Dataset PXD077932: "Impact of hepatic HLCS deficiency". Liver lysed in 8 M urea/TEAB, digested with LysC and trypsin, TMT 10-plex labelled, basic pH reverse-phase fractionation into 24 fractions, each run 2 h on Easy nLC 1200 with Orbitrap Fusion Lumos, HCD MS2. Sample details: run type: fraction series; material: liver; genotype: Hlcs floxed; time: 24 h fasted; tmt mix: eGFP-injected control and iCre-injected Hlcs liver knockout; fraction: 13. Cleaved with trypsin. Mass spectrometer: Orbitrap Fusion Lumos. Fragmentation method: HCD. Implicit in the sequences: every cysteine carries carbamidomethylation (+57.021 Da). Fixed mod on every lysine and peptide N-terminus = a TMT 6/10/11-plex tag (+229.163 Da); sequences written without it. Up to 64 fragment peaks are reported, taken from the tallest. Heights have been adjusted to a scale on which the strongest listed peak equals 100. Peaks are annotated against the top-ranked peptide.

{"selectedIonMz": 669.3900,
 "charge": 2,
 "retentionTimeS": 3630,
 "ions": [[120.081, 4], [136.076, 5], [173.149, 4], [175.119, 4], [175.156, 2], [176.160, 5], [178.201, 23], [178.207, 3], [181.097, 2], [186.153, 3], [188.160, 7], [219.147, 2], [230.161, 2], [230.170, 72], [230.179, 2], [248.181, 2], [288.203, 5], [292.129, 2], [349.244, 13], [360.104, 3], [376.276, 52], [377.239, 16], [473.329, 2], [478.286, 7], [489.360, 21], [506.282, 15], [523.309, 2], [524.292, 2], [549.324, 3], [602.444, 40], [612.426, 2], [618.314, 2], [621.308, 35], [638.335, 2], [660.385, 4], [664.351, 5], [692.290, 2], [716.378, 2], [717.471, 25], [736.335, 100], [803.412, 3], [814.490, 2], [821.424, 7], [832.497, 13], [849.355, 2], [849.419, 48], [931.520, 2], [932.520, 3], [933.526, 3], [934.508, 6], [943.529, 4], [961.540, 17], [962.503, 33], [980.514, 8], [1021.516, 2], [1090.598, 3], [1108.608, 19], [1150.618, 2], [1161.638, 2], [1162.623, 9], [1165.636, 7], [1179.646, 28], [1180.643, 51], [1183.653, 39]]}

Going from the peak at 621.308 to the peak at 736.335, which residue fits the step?
The gap amounts to 115.027; the matching residue is aspartate (D) at residue mass 115.027.

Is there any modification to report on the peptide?
Nope.

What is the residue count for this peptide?
Peptide length = 7 residues.

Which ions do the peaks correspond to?
376.276 → y1 +K
489.360 → y2 +I
602.444 → y3 +L
717.471 → y4 +D
832.497 → y5 +D
961.540 → y6 +E
377.239 → b1 +F
506.282 → b2 +E
621.308 → b3 +D
736.335 → b4 +D
849.419 → b5 +L
962.503 → b6 +I
814.490 → y5-H2O
943.529 → y6-H2O
349.244 → a1
478.286 → a2
821.424 → a5
934.508 → a6
660.385 → precursor-H2O^2
360.104 → EDD internal
120.081 → imm F
230.170 → whole tag

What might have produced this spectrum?
FEDDLIK
How sure: 0.99

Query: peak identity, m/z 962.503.
The ion at m/z 962.503 is b6, corresponding to the first 6 residues (FEDDLI), charge 1+.

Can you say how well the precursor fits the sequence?
The mass error is +0.8 ppm, as the calculated m/z is 669.3895.